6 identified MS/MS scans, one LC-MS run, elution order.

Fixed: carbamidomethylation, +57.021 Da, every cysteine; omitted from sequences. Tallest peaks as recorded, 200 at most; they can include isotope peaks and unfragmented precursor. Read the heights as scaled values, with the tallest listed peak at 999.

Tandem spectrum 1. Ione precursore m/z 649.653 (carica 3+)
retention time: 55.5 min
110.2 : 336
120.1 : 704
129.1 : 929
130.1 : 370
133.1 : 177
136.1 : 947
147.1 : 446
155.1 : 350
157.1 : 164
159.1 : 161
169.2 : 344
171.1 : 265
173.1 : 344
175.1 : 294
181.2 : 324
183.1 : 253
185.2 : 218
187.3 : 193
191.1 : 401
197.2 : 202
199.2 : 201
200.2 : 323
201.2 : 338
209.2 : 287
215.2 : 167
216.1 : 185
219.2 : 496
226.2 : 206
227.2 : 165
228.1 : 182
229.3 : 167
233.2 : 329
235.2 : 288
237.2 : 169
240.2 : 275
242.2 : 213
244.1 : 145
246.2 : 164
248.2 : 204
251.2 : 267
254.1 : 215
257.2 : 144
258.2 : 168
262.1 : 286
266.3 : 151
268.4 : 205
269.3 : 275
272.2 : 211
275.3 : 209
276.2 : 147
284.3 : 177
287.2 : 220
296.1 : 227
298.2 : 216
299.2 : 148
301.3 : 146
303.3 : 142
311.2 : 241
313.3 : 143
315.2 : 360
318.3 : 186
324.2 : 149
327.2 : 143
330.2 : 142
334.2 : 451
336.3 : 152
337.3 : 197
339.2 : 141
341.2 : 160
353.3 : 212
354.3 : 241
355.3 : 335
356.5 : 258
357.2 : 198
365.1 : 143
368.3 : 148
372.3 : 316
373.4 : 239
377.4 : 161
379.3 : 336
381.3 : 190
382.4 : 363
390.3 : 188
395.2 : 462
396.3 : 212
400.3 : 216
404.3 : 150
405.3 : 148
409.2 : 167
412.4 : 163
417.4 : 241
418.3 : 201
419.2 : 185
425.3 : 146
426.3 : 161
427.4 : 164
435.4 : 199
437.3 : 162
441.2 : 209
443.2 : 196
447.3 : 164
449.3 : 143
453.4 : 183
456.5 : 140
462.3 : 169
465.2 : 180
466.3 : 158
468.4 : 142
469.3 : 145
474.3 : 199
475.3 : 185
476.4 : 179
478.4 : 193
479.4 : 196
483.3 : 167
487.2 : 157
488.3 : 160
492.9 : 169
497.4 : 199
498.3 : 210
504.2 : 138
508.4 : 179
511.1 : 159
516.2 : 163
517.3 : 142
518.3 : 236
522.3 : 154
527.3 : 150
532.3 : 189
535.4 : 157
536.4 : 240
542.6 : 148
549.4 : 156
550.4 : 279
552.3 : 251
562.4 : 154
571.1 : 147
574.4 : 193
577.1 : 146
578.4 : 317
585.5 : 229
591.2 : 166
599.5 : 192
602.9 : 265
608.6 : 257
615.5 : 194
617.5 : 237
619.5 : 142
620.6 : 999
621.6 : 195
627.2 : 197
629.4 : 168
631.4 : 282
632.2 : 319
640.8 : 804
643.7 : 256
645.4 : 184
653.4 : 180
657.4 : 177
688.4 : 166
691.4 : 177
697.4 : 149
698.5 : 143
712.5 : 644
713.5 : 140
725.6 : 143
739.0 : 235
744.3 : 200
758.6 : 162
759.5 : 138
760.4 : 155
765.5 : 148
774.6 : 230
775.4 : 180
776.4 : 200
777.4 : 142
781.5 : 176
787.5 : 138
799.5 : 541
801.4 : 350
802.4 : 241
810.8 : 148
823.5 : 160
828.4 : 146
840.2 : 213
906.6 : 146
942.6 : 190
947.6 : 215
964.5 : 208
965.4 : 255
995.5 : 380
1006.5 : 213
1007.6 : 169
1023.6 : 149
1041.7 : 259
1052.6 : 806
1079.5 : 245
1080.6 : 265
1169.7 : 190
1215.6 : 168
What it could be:
  AGASLATCYGPVSPHVMTK (confidence 99%)
Mods: only the fixed ones; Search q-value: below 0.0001; Measured neutral mass: 1945.937 Da
Fragment annotation:
  110.2 imm. H
  129.1 b2
  136.1 imm. Y
  147.1 y1
  200.2 b3
  248.2 y2
  287.2 b4
  379.3 y3
  400.3 b5
  478.4 y4
  498.3 y9²⁺
  608.6 y11²⁺
  688.4 y12²⁺
  712.5 y6
  713.5 y6 13C
  739.0 y13²⁺
  774.6 y14²⁺
  799.5 y7
  995.5 y9
  1052.6 y10
  1215.6 y11

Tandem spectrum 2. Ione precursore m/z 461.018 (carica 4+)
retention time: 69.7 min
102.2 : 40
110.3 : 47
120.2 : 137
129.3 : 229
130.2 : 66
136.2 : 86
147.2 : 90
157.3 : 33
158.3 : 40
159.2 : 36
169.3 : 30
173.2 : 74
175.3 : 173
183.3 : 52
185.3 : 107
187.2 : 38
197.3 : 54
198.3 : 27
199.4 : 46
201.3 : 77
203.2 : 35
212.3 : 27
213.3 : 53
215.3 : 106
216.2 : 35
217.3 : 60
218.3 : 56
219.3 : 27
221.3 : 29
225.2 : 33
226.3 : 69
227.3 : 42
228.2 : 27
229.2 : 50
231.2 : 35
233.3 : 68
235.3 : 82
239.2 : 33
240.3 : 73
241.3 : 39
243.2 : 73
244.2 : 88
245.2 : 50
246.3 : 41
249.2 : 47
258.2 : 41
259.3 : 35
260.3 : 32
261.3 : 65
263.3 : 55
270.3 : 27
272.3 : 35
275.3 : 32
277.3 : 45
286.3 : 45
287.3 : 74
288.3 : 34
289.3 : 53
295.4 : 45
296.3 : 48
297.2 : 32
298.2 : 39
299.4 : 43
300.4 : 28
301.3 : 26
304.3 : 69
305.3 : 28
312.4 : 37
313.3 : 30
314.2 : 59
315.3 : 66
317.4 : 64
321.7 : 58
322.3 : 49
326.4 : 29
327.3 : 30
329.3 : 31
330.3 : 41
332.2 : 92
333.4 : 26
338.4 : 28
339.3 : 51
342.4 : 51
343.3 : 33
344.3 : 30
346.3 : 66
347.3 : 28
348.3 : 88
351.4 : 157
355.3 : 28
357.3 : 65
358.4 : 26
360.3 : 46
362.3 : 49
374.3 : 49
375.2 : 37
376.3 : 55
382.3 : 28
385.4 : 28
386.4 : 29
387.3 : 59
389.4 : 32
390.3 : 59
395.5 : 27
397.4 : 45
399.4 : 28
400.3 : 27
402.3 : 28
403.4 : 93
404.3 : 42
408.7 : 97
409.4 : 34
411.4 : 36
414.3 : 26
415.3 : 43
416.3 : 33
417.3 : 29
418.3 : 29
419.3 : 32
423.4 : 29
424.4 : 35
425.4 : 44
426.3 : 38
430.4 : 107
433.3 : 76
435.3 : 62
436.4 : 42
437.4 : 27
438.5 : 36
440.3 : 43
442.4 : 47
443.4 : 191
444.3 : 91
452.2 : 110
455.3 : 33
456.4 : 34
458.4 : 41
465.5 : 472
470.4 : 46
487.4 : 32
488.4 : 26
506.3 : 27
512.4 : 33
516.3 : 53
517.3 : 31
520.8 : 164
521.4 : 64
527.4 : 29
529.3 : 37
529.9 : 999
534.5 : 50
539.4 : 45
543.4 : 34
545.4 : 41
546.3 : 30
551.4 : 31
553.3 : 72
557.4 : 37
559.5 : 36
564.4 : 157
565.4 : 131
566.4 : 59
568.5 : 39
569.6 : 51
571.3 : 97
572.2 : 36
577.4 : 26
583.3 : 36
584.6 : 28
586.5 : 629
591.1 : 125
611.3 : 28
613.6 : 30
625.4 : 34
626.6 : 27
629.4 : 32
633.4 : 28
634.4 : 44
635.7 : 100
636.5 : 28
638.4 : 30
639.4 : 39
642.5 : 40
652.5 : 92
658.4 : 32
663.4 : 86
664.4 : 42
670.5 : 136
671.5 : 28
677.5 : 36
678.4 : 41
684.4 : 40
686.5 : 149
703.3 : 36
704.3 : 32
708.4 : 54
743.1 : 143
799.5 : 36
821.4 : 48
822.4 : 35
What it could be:
  LDKLTVIELDRDLAAR (confidence 99%)
Mods: none; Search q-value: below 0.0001; Measured neutral mass: 1840.043 Da
Fragment annotation:
  175.3 y1
  351.4 y6²⁺
  408.7 y7²⁺
  430.4 y4
  465.5 y8²⁺
  529.9 y9²⁺
  586.5 y10²⁺
  635.7 y11²⁺
  652.5 b6-H2O
  670.5 b6
  671.5 b6 13C
  686.5 y12²⁺
  743.1 y13²⁺

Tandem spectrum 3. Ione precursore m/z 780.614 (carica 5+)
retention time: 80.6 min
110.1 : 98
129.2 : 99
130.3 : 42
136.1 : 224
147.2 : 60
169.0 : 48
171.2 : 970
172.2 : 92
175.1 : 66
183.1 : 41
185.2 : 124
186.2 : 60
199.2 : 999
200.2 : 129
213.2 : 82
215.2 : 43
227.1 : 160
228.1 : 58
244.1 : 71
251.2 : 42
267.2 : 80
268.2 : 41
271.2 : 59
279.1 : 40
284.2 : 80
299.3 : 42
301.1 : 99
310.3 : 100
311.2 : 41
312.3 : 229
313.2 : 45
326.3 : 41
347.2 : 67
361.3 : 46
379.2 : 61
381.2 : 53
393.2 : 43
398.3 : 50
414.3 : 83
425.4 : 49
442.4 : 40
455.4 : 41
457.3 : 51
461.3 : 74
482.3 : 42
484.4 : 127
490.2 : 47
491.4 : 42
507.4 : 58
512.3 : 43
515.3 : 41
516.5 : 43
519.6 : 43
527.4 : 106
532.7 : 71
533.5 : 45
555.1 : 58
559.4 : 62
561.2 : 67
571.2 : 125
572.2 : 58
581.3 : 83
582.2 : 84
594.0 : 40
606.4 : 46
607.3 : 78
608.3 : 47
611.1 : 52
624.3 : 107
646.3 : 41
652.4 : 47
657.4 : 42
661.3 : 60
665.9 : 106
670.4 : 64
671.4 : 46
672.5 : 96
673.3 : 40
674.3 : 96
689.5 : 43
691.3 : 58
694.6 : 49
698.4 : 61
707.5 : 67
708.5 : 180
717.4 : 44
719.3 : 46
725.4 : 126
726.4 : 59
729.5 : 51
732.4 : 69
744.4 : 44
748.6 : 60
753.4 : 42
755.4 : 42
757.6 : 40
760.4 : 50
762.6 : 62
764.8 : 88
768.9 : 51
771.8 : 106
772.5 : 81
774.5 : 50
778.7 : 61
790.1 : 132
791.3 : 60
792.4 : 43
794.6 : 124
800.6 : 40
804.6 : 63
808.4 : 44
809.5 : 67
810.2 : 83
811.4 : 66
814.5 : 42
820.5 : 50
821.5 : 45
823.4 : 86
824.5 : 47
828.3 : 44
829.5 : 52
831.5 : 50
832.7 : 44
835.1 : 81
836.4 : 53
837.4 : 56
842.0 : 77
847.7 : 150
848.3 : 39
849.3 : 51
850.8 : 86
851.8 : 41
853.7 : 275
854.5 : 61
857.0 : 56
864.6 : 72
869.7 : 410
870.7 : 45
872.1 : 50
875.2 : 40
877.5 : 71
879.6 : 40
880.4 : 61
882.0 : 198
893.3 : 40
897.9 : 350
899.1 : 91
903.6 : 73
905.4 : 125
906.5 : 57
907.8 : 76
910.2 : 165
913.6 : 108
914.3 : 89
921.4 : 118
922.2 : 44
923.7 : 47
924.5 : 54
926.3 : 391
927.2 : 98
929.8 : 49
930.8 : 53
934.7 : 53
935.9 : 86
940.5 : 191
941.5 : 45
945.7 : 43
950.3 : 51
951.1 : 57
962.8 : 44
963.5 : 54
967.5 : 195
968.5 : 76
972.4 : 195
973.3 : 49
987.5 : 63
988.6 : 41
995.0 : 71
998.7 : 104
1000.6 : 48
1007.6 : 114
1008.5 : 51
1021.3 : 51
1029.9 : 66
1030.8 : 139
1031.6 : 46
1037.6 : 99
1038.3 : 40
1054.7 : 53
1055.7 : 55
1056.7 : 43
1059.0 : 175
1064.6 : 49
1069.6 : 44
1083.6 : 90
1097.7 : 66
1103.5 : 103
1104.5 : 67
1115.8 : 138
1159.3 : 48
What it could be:
  VVILGQDPYHGPGQAHGLAFSVRPGIAPPPSLVNM(ox)YK (confidence 99%)
Mods: oxidation on M35; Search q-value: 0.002; Measured neutral mass: 3898.034 Da
Fragment annotation:
  110.1 imm. H
  136.1 imm. Y
  147.2 y1
  171.2 a2
  199.2 b2
  310.3 y2
  312.3 b3
  425.4 b4
  482.3 b5
  571.2 y4
  572.2 y4 13C
  581.3 y10²⁺ or b11-H2O²⁺
  670.4 y5
  725.4 b7 or y20³⁺
  790.1 y22³⁺
  967.5 y8
  1030.8 y19²⁺
  1064.6 y9
  1115.8 y21²⁺

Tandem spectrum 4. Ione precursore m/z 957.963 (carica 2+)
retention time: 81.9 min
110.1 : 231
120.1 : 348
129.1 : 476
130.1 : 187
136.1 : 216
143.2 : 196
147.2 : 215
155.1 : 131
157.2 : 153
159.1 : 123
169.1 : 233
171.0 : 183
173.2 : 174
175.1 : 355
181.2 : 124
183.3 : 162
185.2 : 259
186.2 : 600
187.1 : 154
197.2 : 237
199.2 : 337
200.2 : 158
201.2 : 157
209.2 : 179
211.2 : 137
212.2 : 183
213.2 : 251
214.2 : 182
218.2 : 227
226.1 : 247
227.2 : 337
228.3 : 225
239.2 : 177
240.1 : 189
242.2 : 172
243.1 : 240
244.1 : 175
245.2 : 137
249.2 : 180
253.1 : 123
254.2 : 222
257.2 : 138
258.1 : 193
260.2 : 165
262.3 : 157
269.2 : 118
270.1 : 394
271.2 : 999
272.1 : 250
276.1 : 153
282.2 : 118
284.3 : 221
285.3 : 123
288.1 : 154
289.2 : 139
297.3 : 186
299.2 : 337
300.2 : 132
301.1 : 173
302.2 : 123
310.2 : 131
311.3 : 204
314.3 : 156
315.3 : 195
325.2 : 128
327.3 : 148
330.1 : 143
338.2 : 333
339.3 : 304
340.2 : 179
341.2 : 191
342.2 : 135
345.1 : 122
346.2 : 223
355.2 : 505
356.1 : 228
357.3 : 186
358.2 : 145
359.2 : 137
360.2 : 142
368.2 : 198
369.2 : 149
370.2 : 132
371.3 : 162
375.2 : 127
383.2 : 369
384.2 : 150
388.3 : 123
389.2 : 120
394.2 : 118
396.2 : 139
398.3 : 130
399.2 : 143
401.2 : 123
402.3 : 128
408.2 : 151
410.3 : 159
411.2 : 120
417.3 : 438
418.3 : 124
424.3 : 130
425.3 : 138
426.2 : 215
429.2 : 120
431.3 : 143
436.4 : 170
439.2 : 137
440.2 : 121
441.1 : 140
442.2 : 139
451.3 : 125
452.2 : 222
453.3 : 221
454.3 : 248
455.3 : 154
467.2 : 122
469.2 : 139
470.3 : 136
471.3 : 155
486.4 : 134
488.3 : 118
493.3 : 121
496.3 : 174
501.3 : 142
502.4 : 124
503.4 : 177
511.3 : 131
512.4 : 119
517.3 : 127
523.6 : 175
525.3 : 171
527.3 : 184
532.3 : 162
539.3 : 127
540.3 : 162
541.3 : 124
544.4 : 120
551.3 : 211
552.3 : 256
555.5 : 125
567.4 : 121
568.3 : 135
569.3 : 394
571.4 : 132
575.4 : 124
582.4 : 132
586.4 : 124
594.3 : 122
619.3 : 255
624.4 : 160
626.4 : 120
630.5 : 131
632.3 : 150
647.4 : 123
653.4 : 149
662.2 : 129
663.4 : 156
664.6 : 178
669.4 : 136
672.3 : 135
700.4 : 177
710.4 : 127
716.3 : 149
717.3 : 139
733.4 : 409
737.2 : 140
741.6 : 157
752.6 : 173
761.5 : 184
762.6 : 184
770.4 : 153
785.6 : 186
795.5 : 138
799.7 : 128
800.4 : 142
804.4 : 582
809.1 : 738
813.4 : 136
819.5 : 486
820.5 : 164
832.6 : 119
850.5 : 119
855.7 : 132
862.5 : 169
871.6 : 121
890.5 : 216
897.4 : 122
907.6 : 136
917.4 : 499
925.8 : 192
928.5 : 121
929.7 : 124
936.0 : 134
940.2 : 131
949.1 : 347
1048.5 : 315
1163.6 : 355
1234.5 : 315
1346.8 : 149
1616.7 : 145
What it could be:
  GAGLPDGLADMLANSDAGAAK (confidence 99%)
Mods: none; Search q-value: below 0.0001; Measured neutral mass: 1913.911 Da
Fragment annotation:
  129.1 b2
  147.2 y1
  186.2 b3
  218.2 y2
  271.2 y3-H2O or a4
  289.2 y3
  299.2 b4
  346.2 y4
  396.2 b5
  399.2 y5-H2O
  417.3 y5
  418.3 y5 13C
  493.3 b6-H2O
  511.3 b6
  532.3 y6
  540.3 a7
  568.3 b7
  619.3 y7
  653.4 a8
  663.4 b8-H2O
  716.3 y8-NH3
  733.4 y8
  804.4 y9
  809.1 y17²⁺
  917.4 y10
  949.1 p-H2O²⁺
  1048.5 y11
  1163.6 y12
  1234.5 y13
  1616.7 y17

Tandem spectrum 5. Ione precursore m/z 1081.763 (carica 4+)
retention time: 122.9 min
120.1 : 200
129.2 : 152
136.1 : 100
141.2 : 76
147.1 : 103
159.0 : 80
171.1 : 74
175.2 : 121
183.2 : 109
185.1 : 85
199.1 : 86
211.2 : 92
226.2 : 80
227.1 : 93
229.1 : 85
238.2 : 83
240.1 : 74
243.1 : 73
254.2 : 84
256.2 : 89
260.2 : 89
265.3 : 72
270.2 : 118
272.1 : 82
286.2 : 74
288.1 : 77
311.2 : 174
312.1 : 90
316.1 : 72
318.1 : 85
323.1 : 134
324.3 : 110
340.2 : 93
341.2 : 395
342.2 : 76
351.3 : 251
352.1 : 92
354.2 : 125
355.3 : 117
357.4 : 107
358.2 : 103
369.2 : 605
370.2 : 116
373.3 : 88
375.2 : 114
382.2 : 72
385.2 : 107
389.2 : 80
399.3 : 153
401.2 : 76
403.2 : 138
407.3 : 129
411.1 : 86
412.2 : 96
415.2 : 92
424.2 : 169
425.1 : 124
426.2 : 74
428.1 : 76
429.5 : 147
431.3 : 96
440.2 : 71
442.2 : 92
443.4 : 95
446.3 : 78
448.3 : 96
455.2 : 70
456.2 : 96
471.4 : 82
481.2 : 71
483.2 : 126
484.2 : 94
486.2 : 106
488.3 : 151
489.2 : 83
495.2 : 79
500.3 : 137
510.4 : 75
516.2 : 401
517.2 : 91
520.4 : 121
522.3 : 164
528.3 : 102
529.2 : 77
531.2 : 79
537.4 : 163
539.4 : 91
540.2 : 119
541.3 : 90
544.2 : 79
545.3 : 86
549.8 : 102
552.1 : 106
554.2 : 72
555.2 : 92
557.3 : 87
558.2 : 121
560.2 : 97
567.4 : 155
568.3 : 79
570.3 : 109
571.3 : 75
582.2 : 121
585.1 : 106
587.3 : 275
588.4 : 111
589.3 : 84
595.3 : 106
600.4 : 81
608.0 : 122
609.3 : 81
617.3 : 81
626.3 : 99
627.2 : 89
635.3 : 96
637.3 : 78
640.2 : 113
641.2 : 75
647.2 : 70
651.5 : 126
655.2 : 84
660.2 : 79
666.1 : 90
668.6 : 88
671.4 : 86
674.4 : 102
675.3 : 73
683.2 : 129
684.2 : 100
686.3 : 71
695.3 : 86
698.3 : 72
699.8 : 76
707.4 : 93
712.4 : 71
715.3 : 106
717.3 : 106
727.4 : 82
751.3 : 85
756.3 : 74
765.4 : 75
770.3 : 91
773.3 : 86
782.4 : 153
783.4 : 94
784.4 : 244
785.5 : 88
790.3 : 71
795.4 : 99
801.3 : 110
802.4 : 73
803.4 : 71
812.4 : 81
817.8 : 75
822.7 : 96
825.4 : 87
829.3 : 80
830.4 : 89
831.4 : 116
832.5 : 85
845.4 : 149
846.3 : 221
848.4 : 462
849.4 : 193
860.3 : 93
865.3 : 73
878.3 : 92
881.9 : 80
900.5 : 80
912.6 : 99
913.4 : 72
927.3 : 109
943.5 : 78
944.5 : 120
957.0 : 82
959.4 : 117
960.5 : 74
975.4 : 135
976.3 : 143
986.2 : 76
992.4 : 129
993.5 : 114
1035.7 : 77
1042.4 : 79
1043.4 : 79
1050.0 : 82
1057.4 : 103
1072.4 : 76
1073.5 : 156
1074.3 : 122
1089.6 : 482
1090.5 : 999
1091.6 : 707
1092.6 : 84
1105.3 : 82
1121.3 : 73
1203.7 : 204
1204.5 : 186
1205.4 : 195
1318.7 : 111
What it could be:
  (pyro)-QASVFAPNVLILDQNMTPSAFFPSSYFTYQQPGVM(ox)SADR (confidence 90%)
Mods: cyclisation to pyroglutamate on the N-terminus and oxidation on M35; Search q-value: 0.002; Measured neutral mass: 4323.023 Da
Fragment annotation:
  120.1 imm. F
  136.1 imm. Y
  175.2 y1
  183.2 b2
  270.2 b3
  341.2 a4
  369.2 b4
  370.2 b4 13C
  448.3 y4
  516.2 b5
  517.2 b5 13C
  587.3 b6
  588.4 b6 13C
  595.3 y5
  751.3 y7
  848.4 y8
  849.4 y8 13C
  976.3 y9

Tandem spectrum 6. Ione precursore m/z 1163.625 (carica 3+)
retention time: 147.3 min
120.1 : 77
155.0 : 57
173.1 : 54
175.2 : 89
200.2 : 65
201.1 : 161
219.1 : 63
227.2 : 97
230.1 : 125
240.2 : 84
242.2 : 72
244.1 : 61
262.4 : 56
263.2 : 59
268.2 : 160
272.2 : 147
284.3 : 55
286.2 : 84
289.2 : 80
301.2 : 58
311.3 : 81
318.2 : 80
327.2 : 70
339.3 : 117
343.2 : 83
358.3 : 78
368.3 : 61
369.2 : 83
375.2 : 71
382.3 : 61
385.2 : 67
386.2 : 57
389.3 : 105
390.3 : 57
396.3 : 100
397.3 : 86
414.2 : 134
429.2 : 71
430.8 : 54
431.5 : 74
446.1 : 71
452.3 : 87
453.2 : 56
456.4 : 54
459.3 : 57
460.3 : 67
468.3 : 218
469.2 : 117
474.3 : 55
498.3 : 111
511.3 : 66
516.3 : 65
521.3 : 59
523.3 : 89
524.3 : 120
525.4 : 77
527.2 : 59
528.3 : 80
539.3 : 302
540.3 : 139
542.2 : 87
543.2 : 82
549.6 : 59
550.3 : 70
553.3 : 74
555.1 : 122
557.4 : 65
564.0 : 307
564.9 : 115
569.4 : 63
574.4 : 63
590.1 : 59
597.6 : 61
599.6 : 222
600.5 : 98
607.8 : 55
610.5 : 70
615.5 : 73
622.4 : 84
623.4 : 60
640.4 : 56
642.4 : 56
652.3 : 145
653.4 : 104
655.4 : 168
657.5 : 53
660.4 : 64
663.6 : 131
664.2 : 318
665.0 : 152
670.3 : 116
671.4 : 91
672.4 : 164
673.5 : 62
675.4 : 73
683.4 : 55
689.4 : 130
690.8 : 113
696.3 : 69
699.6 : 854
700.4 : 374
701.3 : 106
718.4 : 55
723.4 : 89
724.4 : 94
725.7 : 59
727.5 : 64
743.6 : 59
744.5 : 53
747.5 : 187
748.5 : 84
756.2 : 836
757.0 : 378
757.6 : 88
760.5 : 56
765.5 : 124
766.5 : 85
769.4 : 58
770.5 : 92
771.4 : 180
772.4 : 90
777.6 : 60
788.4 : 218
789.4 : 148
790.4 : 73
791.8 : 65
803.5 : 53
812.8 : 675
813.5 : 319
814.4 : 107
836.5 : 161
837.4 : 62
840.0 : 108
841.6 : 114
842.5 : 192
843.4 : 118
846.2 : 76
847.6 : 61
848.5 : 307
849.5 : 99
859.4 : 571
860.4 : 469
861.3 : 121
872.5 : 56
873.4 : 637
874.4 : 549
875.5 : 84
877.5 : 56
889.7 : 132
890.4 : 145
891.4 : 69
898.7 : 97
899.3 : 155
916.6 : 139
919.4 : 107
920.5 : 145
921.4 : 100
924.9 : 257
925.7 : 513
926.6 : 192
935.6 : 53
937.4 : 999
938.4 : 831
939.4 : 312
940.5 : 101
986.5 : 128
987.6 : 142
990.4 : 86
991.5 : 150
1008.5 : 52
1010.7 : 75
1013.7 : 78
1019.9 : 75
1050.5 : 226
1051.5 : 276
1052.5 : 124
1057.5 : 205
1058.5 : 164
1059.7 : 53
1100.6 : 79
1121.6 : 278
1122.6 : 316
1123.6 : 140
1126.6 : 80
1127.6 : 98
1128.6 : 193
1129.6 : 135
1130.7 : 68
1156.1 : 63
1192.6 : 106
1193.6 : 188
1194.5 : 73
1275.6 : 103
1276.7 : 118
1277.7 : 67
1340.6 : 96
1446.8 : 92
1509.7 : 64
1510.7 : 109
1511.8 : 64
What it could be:
  QATLQM(ox)VAPGIAEALIATAIGLFAAIPAVM(ox)AYNR (confidence 90%)
Mods: oxidation on M6 and oxidation on M30; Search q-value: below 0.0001; Measured neutral mass: 3487.853 Da
Fragment annotation:
  120.1 imm. F
  175.2 y1
  200.2 b2
  272.2 y2-NH3
  289.2 y2
  301.2 b3
  414.2 b4
  452.3 y3
  523.3 y4
  524.3 b5-H2O
  542.2 b5
  564.0 b11²⁺
  670.3 y5
  689.4 b6
  769.4 y6
  771.4 b7-NH3
  772.4 b7-NH3 13C
  788.4 b7
  859.4 b8
  898.7 b18²⁺
  920.5 y8-NH3
  921.4 y8-NH3 13C
  937.4 y8
  990.4 b20²⁺ or y19²⁺
  1050.5 y9
  1121.6 y10
  1126.6 b11
  1192.6 y11
  1276.7 b26²⁺
  1509.7 y14

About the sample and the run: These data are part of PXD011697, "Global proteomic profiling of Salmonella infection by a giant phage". Sample origin: Salmonella phage SPN3US. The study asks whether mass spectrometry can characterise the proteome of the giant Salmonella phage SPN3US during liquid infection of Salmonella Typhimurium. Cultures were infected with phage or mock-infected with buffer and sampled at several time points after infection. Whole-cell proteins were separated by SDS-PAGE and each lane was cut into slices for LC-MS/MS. Experimental condition: material: cells; medium: M9CA medium with glucose. Proteins were cut into peptides with trypsin. Instrument used: Orbitrap Fusion Lumos. Fragment masses are of low resolution, good to about 0.5 m/z.